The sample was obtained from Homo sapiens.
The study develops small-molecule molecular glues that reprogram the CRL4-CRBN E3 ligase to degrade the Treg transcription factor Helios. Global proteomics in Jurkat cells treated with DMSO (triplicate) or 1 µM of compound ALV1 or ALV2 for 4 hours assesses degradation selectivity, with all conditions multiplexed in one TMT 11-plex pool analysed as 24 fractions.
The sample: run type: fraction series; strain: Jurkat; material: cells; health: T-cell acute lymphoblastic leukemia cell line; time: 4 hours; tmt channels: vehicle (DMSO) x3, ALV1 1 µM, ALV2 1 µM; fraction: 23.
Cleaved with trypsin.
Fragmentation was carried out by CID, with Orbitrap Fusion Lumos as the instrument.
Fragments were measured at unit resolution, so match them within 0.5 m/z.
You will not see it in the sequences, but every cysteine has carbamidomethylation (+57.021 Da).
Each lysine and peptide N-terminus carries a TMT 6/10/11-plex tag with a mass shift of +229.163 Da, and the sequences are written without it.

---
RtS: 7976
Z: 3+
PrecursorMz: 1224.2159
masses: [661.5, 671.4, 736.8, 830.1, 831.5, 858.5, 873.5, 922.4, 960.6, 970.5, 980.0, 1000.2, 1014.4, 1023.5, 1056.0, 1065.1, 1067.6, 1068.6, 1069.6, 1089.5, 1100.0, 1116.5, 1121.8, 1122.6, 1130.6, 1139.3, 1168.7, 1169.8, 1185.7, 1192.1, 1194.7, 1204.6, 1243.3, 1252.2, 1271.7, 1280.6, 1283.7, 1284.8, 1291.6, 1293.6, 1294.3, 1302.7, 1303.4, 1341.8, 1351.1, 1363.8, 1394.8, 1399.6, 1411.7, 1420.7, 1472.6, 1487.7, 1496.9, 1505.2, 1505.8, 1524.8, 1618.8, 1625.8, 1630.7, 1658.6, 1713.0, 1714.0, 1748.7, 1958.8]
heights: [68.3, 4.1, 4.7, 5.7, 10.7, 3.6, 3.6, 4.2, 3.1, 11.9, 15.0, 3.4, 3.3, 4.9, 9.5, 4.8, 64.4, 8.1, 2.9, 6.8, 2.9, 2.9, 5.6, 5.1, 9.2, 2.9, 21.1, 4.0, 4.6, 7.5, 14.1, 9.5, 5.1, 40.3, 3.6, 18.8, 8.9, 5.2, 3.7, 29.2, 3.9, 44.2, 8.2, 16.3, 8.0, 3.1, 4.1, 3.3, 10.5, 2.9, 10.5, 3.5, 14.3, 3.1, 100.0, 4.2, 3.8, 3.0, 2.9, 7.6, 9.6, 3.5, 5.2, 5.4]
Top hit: VEEEDEEDHMWGQDSTLQDTPPPDPEIFR, probability 99%
Error: +0.1 ppm; Explained intensity: 85%; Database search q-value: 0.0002; Source protein: Zinc finger protein with KRAB and SCAN domains 1 (ZKSCAN1, P17029); Position in protein: 28-56; Observed mass: 3669.626 Da
Fragment matches:
* 661.5 = y5
* 873.5 = y7
* 970.5 = y8
* 1067.6 = y9
* 1168.7 = y10
* 1283.7 = y11
* 1411.7 = y12
* 1524.8 = y13
* 1625.8 = y14
* 1713.0 = y15
* 1291.6 = y22 2+
* 1420.7 = y24 2+
* 831.5 = b5
* 960.6 = b6
* 1089.5 = b7
* 1204.6 = b8
* 671.4 = b9 2+
* 1472.6 = b10
* 736.8 = b10 2+
* 1658.6 = b11
* 830.1 = b11 2+
* 858.5 = b12 2+
* 922.4 = b13 2+
* 1958.8 = b14
* 980.0 = b14 2+
* 1023.5 = b15 2+
* 1130.6 = b17 2+
* 1194.7 = b18 2+
* 1252.2 = b19 2+
* 1302.7 = b20 2+
* 1351.1 = b21 2+
* 1505.8 = b24 2+
* 1618.8 = b26 2+
* 1748.7 = b28 2+
* 1394.8 = y12-NH3
* 1014.4 = b15-H2O 2+
* 1065.1 = b16-H2O 2+
* 1185.7 = b18-H2O 2+
* 1243.3 = b19-H2O 2+
* 1293.6 = b20-H2O 2+
* 1496.9 = b24-H2O 2+
* 1068.6 = y9 M+1
* 1169.8 = y10 M+1
* 1284.8 = y11 M+1
* 1714.0 = y15 M+1